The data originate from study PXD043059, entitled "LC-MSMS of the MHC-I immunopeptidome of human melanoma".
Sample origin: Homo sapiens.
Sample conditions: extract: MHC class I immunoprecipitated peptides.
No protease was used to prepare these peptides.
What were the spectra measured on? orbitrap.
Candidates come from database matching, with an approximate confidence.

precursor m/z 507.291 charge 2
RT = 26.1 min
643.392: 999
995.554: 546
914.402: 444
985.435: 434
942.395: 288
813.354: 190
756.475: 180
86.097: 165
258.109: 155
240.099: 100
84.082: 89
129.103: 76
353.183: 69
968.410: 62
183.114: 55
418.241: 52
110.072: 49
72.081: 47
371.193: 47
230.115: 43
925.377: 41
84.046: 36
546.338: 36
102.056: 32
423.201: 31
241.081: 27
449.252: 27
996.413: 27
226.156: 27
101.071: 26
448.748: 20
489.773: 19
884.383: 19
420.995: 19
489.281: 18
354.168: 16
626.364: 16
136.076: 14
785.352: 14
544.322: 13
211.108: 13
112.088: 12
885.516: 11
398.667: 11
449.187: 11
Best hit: QEIPKSRGV [99%]
Chemical formula: C43H76N14O14; Explained intensity: 48%; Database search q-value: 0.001; Source protein: Phosphatidylinositol polyphosphate 5-phosphatase type IV (INPP5E, Q9NRR6); Protein positions: 138-146; Species: Homo sapiens; Residues the ladder does not order: S6-G8
Peak assignments: Imm-V 72.081 | Imm-E-H2O 84.046 | Imm-K-NH3 84.082 | Imm-L/I 86.097 | a(1) 101.071 | Imm-E 102.056 | Imm-R-NH3 112.088 | int(PK) 226.156 | a(2) 230.115 | b(2)-H2O 240.099 | b(2)-NH3 241.081 | b(2) 258.109 | b(3)-H2O 353.183 | b(3)-NH3 354.168 | b(3) 371.193 | y(4) 418.241 | b(8) 2+ 448.748 | y(5) 546.338 | y(6)-NH3 626.364 | y(6) 643.392 | y(7) 756.475 | y(8) 885.516